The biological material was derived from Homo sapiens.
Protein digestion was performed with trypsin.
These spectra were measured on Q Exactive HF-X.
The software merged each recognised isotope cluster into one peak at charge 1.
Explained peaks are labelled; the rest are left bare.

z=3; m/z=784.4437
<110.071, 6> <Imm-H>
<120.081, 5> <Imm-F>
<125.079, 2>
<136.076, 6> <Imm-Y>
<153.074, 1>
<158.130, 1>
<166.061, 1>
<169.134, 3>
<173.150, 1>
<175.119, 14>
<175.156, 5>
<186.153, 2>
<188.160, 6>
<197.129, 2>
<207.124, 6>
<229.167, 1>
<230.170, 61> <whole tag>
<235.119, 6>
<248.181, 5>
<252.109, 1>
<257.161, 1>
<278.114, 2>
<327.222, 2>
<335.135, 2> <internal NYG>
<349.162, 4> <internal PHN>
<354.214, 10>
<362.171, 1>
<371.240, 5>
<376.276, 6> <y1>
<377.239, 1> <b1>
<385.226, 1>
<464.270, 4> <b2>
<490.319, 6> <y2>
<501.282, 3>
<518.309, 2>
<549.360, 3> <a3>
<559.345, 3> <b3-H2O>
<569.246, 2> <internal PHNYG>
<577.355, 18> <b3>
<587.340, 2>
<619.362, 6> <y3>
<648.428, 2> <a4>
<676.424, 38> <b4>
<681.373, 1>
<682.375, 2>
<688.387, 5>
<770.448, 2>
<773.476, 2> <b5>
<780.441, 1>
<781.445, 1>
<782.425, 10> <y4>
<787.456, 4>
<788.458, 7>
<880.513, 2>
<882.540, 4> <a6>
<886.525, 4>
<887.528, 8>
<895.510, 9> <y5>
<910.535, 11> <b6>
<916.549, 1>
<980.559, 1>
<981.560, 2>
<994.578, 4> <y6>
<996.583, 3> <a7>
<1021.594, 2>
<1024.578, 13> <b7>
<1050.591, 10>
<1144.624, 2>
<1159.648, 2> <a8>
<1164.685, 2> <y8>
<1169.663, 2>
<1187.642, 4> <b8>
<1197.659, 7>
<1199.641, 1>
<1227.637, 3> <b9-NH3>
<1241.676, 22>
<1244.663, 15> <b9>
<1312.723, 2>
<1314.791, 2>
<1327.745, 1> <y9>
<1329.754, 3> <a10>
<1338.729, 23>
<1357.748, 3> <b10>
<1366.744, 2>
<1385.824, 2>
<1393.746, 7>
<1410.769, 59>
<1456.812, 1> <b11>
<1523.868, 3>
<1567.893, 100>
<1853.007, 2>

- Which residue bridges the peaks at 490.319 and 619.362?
  The spacing comes out at 129.043. That corresponds to glutamate (E), residue mass 129.043.

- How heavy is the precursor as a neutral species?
  2350.309 Da, calculated as (m/z − 1.00728) × 3.

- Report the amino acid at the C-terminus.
  Lysine, symbol K.

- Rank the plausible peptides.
  [+229.1629]-FSLVPHNYGLVLYENK[+229.1629]
Chance of being right: 0.99

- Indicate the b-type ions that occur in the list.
  b1, b2, b3, b4, b5, b6, b7, b8, b9, b10 and b11.

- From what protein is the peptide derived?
  Protein Niban 2 (NIBAN2, Q96TA1), residues 89 to 104.

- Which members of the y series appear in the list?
  y1, y2, y3, y4, y5, y6, y8 and y9.